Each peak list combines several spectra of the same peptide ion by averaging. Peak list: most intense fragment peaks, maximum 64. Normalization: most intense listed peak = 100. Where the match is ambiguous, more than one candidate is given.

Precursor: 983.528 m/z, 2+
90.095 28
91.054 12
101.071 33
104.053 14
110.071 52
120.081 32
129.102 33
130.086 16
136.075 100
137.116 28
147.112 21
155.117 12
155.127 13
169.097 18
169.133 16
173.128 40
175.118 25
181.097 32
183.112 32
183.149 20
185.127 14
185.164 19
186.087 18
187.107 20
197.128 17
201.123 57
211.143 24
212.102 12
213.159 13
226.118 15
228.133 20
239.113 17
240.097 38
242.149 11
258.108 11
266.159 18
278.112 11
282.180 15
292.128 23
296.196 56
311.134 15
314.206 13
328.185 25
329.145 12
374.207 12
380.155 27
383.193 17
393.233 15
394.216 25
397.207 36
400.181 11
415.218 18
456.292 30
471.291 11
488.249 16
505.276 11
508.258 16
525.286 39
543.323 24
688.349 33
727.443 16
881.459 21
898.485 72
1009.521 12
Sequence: LSIVDVNAGAQPLYNQQK[+8.0142]
P(correct): 90%
Alternatives: none
Calculated mass: 1965.0411 Da
Explained intensity: 47%
Taxon: Escherichia coli
Order not fixed by the main ion series: L1-S2, V4-Q11, P12-L13, N15-Q17
Interpreted peaks: {"136.075": "Imm-Y", "898.485": "y7", "201.123": "b2", "296.196": "b3-H2O", "173.128": "a2", "525.286": "y4", "688.349": "y5", "101.071": "Imm-Q", "183.112": "b2-H2O", "137.116": "y1-H2O", "328.185": "int IVD", "394.216": "y3-NH3", "881.459": "y7-NH3", "415.218": "int SIVD", "266.159": "y2-NH3", "508.258": "y4-NH3", "488.249": "int PLYN", "393.233": "y3-H2O", "314.206": "b3", "155.127": "y1", "1009.521": "y8-NH3", "329.145": "int DVN", "374.207": "int PLY", "400.181": "int DVNA"}

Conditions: The origin of the sample is Escherichia coli. Fragmentation = HCD.